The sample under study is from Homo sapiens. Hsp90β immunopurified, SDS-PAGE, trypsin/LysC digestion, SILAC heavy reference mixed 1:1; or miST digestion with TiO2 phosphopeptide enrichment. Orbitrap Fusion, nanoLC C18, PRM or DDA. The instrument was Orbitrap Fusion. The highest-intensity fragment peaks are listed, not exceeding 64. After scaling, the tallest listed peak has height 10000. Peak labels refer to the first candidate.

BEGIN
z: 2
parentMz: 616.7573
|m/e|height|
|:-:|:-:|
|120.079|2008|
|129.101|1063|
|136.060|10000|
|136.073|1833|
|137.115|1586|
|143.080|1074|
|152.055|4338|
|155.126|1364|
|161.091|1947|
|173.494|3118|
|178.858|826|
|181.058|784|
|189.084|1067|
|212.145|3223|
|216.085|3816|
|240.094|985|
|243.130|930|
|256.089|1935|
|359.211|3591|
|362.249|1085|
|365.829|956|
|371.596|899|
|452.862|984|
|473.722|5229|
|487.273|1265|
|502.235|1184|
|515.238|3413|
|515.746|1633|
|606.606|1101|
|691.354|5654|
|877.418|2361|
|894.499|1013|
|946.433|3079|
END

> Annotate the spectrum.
{"imm F": 120.079, "y1-H2O": 137.115, "y1": 155.126, "a2": 161.091, "b2": 189.084, "y2": 212.145, "y3": 359.211, "y9-H3PO4 2+": 473.722, "y4": 487.273, "y6": 691.354, "y8": 877.418, "y9-H3PO4": 946.433}

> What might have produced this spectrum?
STS[Phospho]GEGFQFGK[Label:13C(6)15N(2)]
Confidence in the match: 0.98

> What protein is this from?
RANBP2-like and GRIP domain-containing protein 1 (RGPD1, P0DJD0), residues 962 to 972 (other genes whose proteins hold it: 6).

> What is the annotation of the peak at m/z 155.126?
m/z 155.126 = y1; the last residue (K), charge 1+.

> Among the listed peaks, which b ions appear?
b2.

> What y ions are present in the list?
y1, y2, y3, y4, y6 and y8.